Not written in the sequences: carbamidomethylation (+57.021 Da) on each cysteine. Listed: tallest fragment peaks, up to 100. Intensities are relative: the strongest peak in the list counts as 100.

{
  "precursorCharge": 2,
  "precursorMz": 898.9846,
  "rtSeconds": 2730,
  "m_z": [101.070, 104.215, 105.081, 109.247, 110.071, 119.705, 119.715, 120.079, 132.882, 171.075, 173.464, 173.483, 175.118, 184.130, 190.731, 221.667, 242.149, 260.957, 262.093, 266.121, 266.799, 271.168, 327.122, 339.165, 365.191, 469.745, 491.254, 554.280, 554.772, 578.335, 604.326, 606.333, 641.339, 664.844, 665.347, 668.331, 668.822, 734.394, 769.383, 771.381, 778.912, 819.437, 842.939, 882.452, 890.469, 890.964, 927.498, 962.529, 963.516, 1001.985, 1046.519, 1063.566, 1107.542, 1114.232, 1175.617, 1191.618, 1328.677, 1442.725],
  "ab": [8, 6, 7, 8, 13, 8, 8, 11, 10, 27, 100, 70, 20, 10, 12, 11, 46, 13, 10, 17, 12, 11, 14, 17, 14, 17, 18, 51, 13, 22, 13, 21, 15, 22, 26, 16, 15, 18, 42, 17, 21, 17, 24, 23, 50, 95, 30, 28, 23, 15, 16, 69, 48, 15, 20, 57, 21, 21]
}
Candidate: LQLNHQTGSLTITNTR (near certain)
Calculated mass: 1795.9541 Da
Bonds covered: 8 of 15
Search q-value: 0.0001
Species: Labeo rohita
Neutral mass: 1795.955 Da
Order not shown by the fragments: L1-Q2, G8-I12, T13-T15
Peak identities: 175.12 is y1, 491.25 is y4, 962.53 is y9, 1063.57 is y10, 1191.62 is y11, 1328.68 is y12, 664.84 is y12++, 1442.73 is y13, 242.15 is b2, 606.33 is b5, 734.39 is b6, 1175.62 is b11-H2O, 578.34 is a5, 890.47 is parent-NH3++, 365.19 is int. LNH, 101.07 is imm Q, 110.07 is imm H, 665.35 is y12++ isotope, 890.96 is parent-NH3++ isotope

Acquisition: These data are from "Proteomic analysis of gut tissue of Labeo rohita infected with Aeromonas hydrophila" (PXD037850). Sample origin: Labeo rohita. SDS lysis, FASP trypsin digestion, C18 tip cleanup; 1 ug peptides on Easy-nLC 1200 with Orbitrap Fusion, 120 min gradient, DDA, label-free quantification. Recorded for this sample: material: intestine tissue; treatment: vehicle (PBS injection); time: 48 hours post infection. For digestion, trypsin was used. Fragmentation was carried out by HCD, with Orbitrap Fusion as the instrument.